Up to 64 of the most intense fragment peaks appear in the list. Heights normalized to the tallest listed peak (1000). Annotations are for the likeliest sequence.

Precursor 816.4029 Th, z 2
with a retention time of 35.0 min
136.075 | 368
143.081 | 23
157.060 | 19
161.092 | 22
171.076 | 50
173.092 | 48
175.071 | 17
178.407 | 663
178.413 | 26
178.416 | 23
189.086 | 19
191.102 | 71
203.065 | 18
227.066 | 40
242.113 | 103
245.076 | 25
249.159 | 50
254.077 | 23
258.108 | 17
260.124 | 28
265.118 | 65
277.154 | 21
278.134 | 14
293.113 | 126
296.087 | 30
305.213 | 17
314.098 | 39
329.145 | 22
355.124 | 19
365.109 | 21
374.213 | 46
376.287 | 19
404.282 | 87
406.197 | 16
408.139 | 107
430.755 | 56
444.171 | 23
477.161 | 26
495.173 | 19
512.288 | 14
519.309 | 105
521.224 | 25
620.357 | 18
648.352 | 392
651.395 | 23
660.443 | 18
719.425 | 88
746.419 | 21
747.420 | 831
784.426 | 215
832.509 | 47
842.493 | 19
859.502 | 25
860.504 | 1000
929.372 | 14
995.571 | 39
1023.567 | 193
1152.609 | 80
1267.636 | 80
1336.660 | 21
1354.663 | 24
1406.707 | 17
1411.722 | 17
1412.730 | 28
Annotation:
  191.102 y2
  278.134 y3
  404.282 b1
  519.309 b2
  648.352 b3
  747.420 b4
  860.504 b5
  1023.567 b6
  1152.609 b7
  1267.636 b8
  1354.663 b9
  173.092 y2-H2O
  260.124 y3-H2O
  842.493 b5-H2O
  1336.660 b9-H2O
  376.287 a1
  620.357 a3
  719.425 a4
  832.509 a5
  995.571 a6
  157.060 internal SS-H2O
  161.092 internal ST-CO
  171.076 internal ST-H2O
  175.071 internal SS
  189.086 internal ST
  203.065 internal DS
  227.066 internal DE-H2O
  245.076 internal DE
  249.159 internal LY-CO
  265.118 internal YE-CO
  277.154 internal LY
  293.113 internal YE
  406.197 internal LYE
  408.139 internal YED
  495.173 internal YEDS
  521.224 internal LYED
  136.075 imm. Y
  305.213 tag ion
Candidate peptides:
1. [+304.2071]-VDEVLYEDSSTA - 0.99
Mods: a TMTpro tag on the N-terminus; Elemental formula: C64[13C]7H111N13[15N]2O28; Monoisotopic mass: 1630.7899 Da; Precursor error: +0.9 ppm; Explained intensity: 73%; Bonds covered: 10 of 11; From protein: 5-formyltetrahydrofolate cyclo-ligase (MTHFS, P49914); Residues: 192-203; Species: Homo sapiens

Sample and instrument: The material is from Homo sapiens. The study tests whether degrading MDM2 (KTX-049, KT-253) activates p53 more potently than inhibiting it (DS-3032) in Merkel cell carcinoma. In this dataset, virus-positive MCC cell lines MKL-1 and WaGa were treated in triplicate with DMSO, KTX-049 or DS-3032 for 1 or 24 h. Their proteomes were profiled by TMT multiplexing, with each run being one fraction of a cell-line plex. Protease used: trypsin. These are HCD spectra acquired on Orbitrap Fusion Lumos.